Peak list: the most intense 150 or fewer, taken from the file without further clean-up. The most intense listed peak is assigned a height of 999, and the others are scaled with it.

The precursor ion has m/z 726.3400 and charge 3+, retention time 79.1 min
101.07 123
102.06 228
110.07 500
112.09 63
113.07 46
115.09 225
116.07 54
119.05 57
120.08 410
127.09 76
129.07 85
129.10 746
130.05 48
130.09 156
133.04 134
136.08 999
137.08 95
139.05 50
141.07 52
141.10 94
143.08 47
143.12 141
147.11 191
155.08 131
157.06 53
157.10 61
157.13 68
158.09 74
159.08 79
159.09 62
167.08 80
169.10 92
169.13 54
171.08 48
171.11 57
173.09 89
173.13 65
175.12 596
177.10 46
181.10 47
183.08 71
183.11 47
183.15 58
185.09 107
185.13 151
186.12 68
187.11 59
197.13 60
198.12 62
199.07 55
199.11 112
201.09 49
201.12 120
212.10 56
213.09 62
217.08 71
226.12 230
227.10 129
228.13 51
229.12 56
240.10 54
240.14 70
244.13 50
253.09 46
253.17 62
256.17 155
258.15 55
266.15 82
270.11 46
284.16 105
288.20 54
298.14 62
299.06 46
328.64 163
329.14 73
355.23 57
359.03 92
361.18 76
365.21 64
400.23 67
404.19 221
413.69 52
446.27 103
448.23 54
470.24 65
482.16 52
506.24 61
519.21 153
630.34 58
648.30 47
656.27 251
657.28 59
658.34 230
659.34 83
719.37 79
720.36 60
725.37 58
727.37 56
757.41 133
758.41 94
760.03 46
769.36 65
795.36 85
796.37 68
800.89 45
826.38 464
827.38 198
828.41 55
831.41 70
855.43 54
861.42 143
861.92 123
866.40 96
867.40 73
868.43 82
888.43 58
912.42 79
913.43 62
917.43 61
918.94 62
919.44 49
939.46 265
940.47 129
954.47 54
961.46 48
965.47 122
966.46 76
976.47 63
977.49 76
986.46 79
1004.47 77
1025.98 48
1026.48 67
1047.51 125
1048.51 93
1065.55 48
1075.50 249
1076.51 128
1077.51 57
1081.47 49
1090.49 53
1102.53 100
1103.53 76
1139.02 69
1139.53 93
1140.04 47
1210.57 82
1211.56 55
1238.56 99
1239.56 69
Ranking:
  LRVC(cam)EVC(cam)SAYLGLHDNDR | 90%
Chemical formula: C90H145N29O30S2
Monoisotopic mass: 2176.0154 Da
Explained intensity: 43%
Cleavages seen: 12 of 17
Neutral mass: 2175.998 Da
Order not shown by the fragments: L1-E5, N16-D17
Assigned peaks: 175.12: y1, 404.19: y3, 519.21: y4, 656.27: y5, 328.64: y5 2+, 769.36: y6, 826.38: y7, 413.69: y7 2+, 939.46: y8, 470.24: y8 2+, 1102.53: y9, 658.34: b5, 757.41: b6, 917.43: b7, 1004.47: b8, 1075.50: b9, 1238.56: b10, 158.09: y1-NH3, 253.17: b2-NH3, 127.09: b2-NH3 2+, 986.46: b8-H2O, 630.34: a5, 976.47: a8, 1047.51: a9, 1210.57: a10, 482.16: int(HDND), 102.06: Imm-E, 110.07: Imm-H, 112.09: Imm-R-NH3, 133.04: Imm-C(cam), 136.08: Imm-Y, 137.08: Imm-Y isotope, 329.14: y5 2+ isotope, 657.28: y5 isotope, 659.34: b5 isotope, 758.41: b6 isotope, 827.38: y7 isotope, 940.47: y8 isotope, 1048.51: a9 isotope, 1076.51: b9 isotope, 1103.53: y9 isotope, 1239.56: b10 isotope

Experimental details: The material is from Homo sapiens. The sample: material: peripheral blood mononuclear cells; treatment: inflammatory stimulation; extract: nuclear proteins; method: Q Exactive LC-MS/MS. The proteins had been digested by trypsin. The experiment used HCD for fragmentation.